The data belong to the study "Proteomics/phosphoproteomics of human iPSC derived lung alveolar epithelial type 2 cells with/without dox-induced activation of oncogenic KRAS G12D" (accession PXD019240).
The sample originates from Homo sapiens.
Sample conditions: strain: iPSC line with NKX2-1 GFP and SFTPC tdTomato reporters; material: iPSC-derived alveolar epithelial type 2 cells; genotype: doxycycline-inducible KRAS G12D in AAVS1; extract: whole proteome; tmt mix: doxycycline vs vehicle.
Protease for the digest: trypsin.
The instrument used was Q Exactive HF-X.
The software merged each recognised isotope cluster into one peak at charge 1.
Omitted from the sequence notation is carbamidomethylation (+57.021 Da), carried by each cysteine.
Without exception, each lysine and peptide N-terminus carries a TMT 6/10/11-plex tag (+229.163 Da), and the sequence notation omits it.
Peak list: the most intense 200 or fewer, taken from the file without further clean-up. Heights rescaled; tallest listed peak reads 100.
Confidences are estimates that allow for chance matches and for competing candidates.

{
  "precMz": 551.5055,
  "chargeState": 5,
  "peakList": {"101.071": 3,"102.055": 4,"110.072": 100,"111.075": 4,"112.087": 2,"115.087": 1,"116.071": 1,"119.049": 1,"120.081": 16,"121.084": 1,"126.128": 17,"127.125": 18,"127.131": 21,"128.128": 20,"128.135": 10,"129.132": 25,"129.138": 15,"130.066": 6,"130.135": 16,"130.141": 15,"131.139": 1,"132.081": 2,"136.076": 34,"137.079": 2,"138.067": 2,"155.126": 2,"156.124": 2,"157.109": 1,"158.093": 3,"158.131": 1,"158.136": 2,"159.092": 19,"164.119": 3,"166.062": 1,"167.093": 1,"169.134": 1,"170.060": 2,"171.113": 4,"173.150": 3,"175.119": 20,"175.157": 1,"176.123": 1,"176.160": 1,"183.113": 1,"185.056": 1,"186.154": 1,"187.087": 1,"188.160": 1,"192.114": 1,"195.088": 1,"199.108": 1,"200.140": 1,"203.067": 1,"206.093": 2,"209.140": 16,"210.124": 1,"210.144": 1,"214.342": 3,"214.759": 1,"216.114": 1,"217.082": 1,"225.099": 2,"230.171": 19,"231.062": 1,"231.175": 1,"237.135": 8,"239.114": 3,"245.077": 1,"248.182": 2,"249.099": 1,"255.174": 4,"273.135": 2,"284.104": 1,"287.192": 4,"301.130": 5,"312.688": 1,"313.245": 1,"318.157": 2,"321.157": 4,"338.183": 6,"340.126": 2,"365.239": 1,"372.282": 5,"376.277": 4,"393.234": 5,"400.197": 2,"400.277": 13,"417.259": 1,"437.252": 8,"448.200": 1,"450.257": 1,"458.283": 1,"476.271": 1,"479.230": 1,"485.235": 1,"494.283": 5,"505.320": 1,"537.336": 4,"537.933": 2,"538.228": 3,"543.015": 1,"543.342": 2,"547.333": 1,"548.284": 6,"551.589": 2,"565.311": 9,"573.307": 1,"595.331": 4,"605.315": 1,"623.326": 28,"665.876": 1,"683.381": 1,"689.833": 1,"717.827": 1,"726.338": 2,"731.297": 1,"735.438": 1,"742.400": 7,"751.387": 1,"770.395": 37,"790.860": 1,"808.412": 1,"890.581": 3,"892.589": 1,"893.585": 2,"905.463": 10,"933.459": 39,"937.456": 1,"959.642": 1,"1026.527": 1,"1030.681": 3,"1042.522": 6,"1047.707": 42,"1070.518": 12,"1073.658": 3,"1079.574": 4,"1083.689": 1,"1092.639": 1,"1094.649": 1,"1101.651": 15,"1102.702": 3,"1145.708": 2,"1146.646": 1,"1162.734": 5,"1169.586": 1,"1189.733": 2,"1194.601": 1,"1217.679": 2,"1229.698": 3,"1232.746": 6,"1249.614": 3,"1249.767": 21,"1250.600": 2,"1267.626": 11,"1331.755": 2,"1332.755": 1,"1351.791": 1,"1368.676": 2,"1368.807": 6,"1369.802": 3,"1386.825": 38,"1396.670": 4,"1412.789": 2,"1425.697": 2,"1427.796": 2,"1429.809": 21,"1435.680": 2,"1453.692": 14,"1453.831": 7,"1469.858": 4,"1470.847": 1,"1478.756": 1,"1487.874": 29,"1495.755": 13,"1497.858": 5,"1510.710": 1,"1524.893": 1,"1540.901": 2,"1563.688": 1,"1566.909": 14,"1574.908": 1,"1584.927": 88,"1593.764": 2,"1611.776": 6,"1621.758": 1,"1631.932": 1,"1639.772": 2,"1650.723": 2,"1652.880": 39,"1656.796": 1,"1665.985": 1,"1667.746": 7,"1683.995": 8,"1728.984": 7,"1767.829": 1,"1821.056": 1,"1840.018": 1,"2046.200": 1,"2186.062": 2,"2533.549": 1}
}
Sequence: YTEFYHVPTHSDASKKR (confidence 99%)
Modifications: only the fixed ones | Molecular formula: C117[13C]12H196N29[15N]3O34 | Theoretical neutral mass: 2752.4905 Da | Intensity explained: 68% | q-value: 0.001 | Taxon: Homo sapiens | Observed mass: 2752.491 Da | Residues the ladder does not order: A13-K16
Peaks accounted for:
175.119  y1
1047.707  y5
1162.734  y6
1249.767  y7
417.259  y7+++
1386.825  y8
1487.874  y9
1584.927  y10
1683.995  y11
1821.056  y12
393.234  b1
494.283  b2
623.326  b3
770.395  b4
933.459  b5
1070.518  b6
1169.586  b7
157.109  y1-H2O
158.093  y1-NH3
959.642  y4-NH3
1030.681  y5-NH3
1145.708  y6-NH3
1232.746  y7-NH3
1368.807  y8-H2O
1469.858  y9-H2O
735.438  y9-H2O++
1566.909  y10-H2O
1665.985  y11-H2O
476.271  b2-H2O
605.315  b3-H2O
365.239  a1
595.331  a3
742.400  a4
905.463  a5
1042.522  a6
171.113  internal PT-CO
185.056  internal SD-H2O
199.108  internal PT
203.067  internal SD
209.140  internal HV-CO
225.099  internal HS
237.135  internal HV
239.114  internal TH
273.135  internal YH-CO
301.130  internal YH
340.126  internal HSD
400.197  internal YHV
448.200  internal FYH
538.228  internal PTHSD
102.055  E immonium
110.072  H immonium
112.087  R-NH3 immonium
120.081  F immonium
136.076  Y immonium
230.171  whole tag
126.128  tag reporter
127.125  tag reporter
127.131  tag reporter
128.128  tag reporter
128.135  tag reporter
129.132  tag reporter
129.138  tag reporter
130.135  tag reporter
130.141  tag reporter
131.139  tag reporter
111.075  H immonium 13C
121.084  F immonium 13C
137.079  Y immonium 13C
176.123  y1 13C
210.144  internal HV-CO 13C
231.175  whole tag 13C
1369.802  y8-H2O 13C